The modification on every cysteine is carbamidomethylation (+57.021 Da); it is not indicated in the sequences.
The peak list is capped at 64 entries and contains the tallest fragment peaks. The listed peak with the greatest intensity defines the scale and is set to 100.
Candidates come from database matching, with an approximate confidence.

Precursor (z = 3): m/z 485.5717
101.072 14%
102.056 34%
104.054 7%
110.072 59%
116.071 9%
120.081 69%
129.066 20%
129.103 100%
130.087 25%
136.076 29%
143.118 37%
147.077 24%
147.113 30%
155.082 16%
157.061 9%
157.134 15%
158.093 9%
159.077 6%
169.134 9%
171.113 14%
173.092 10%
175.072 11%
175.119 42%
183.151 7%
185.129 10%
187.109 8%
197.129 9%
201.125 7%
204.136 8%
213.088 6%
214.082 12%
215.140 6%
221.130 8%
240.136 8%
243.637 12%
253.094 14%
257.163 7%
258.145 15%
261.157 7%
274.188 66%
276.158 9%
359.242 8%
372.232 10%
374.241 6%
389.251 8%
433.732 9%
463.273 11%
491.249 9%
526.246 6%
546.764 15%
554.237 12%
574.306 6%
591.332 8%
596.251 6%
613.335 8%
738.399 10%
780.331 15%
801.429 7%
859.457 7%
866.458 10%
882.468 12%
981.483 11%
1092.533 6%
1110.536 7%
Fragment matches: 147.113 y1 +K, 463.273 y4 +GMK, 591.332 y5 +Q, 738.399 y6 +F, 866.458 y8 +GA, 433.732 y8^2, 981.483 y9 +N(deam), 491.249 y9^2, 1110.536 y10 +E, 175.072 b2 +SS, 129.103 y1-H2O, 130.087 y1-NH3, 574.306 y5-NH3, 1092.533 y10-H2O, 546.764 y10-H2O^2, 157.061 b2-H2O, 214.082 b3-H2O, 147.077 a2, 240.136 int(SGI-H2O), 258.145 int(SGI), 101.072 immonium Q, 102.056 immonium E, 104.054 immonium M, 120.081 immonium F
Ranked matches:
  SSGIEN(deam)GAFQGMKK	firm, 99%
Molecular formula: C61H99N17O22S | Precursor error: +4.2 ppm | Explained intensity: 45% | Cleavages seen: 8 of 13 | From protein: Decorin (DCN, P07585) | Neutral mass: 1453.693 Da

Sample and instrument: Biological source: Homo sapiens. Sample details: material: colon mucosa biopsy; clinical group: rheumatoid arthritis, gastrointestinal healthy; method: label-free LC-MS/MS, Q Exactive Plus, positive DDA. Cleaved with trypsin. The technique used to fragment the peptides was HCD.